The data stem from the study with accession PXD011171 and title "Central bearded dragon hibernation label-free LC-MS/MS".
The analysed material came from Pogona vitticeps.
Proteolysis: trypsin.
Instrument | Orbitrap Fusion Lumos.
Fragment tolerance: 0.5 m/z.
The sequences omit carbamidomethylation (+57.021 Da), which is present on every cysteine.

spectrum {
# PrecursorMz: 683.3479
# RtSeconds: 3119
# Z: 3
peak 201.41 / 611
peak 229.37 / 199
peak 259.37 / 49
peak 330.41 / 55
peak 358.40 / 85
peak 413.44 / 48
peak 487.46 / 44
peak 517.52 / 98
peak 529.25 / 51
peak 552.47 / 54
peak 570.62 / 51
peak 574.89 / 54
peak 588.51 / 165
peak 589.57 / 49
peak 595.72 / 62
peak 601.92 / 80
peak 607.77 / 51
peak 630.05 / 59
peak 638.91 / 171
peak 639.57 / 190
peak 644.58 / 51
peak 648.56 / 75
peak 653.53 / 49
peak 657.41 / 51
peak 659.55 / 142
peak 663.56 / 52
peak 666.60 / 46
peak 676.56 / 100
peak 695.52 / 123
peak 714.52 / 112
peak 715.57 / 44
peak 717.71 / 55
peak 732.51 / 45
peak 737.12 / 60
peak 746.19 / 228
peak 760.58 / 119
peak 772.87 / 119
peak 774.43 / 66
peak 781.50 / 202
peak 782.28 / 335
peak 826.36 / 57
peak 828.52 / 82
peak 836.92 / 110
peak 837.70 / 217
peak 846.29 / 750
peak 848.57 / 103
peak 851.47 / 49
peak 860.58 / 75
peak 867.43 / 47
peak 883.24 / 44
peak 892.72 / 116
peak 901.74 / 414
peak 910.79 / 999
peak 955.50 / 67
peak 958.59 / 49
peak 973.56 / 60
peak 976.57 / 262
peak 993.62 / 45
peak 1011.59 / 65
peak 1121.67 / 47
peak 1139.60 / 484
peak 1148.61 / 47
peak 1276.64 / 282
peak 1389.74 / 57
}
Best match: DLEEATLHYESTAATLRK (prob. 0.99)
PTMs: none; Calculated mass: 2047.0222 Da; Precursor error: -0.2 ppm; Intensity explained: 64%; Species: Pogona vitticeps; Precursor neutral mass: 2047.022 Da; Order not shown by the fragments: D1-L2, T6-L7, E10-S11, T15-K18
Fragment matches:
201.41 → a2
229.37 → b2
259.37 → y4++
358.40 → b3
487.46 → b4
517.52 → y4
588.51 → y5
589.57 → y5 iso1
630.05 → y11-H2O++
638.91 → y11++
659.55 → y6
695.52 → y12++ or b12++
737.12 → y13-H2O++
746.19 → y13++
760.58 → y7
781.50 → y14++
846.29 → y15++
901.74 → y16-H2O++
910.79 → y16++
976.57 → y9
1121.67 → y10-H2O
1139.60 → y10
1276.64 → y11